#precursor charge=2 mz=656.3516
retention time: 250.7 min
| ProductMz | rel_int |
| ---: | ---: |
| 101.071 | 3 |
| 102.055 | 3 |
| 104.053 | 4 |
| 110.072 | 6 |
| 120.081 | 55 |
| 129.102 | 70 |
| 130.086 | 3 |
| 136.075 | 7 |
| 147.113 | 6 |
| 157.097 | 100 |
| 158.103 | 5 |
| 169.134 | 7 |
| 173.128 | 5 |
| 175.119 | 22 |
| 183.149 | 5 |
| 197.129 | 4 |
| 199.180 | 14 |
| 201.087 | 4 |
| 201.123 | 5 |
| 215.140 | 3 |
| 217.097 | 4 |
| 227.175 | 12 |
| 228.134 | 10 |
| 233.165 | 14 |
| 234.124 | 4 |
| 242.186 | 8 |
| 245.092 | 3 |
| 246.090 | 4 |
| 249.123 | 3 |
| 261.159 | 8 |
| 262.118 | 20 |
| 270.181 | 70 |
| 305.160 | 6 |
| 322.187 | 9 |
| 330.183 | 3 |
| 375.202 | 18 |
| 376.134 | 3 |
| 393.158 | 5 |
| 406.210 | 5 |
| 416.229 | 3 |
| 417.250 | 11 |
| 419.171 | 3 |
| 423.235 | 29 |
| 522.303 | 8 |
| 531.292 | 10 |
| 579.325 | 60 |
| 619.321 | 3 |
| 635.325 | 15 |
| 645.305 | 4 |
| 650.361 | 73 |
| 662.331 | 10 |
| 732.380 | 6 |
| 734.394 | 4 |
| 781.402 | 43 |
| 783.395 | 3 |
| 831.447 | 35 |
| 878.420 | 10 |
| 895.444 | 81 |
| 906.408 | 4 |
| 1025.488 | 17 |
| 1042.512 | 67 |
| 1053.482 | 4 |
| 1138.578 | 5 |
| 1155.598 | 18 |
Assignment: (+43.01)-LLFNMAGVTFR
Probability correct: 0.99
PTMs: carbamylation on the N-terminus
Formula: C60H94N16O15S
Monoisotopic mass: 1310.6805 Da
Explained intensity: 84%
Backbone bonds with an ion: 10 of 10
Protein match: Deoxycytidylate deaminase (DCTD, P32321)
Residues: 143-153
Taxon: Homo sapiens
Fragment assignments: 104.053 -> imm. M, 120.081 -> imm. F, 129.102 -> a1, 157.097 -> b1, 173.128 -> int(VT-CO), 175.119 -> y1, 201.123 -> int(VT), 228.134 -> int(AGV), 233.165 -> int(LF-CO), 234.124 -> int(FN-CO), 242.186 -> a2, 246.090 -> int(NM), 249.123 -> int(TF), 261.159 -> int(LF), 262.118 -> int(FN), 270.181 -> b2, 305.160 -> y2-NH3, 322.187 -> y2, 375.202 -> int(LFN), 393.158 -> int(FNM), 406.210 -> y3-NH3, 417.250 -> b3, 423.235 -> y3, 522.303 -> y4, 531.292 -> b4, 579.325 -> y5, 645.305 -> b5-NH3, 650.361 -> y6, 662.331 -> b5, 781.402 -> y7, 878.420 -> y8-NH3, 895.444 -> y8, 1025.488 -> y9-NH3, 1042.512 -> y9, 1138.578 -> y10-NH3, 1155.598 -> y10

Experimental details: Sample source (organism): Homo sapiens. The sample: material: cell line; strain: SNU119. Digestion was done with trypsin. Fragmentation technique: HCD.